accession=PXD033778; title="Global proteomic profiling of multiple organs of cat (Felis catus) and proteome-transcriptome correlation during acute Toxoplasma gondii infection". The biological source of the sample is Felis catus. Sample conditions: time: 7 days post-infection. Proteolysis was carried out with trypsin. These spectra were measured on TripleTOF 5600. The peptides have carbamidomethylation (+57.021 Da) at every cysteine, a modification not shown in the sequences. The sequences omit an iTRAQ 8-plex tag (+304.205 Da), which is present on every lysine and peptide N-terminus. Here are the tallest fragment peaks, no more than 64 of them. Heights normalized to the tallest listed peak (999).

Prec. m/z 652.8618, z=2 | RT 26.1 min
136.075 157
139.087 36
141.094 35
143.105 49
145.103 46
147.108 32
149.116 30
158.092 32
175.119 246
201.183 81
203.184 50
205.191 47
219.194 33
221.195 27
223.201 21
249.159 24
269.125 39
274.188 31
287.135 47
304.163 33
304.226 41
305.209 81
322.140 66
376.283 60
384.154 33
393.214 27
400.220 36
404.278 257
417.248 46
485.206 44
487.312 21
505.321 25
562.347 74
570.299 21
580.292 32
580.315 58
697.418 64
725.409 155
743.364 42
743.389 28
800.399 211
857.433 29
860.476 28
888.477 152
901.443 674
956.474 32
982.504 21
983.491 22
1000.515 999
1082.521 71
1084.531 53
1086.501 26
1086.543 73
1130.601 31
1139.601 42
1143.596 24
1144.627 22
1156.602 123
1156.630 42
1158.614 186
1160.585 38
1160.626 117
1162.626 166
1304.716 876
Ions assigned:
Y immonium 136.075
y1-NH3 158.092
y1 175.119
y2-NH3 287.135
y2 304.163
internal-TGY 322.140
a1 376.283
internal-GYY 384.154
y3-NH3 400.220
b1 404.278
y3 417.248
internal-TGYY 485.206
b2-H2O 487.312
b2 505.321
b3 562.347
y4 580.315
a4 697.418
b4 725.409
y5 743.364
y6 800.399
a5 860.476
b5 888.477
y7 901.443
b7 1130.601
prec 1304.716
Assignment: VTGYYIER
Confidence in the match: 0.99
Also possible: nothing close
Mods: only the fixed ones
Elemental formula: C53[13C]7H93N14[15N]O17
Calculated mass: 1303.7079 Da
Mass error: +0.9 ppm
Matched intensity: 55%
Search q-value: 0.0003
Protein: Titin (TTN, A0ABI8A553)
Location: 32504-32511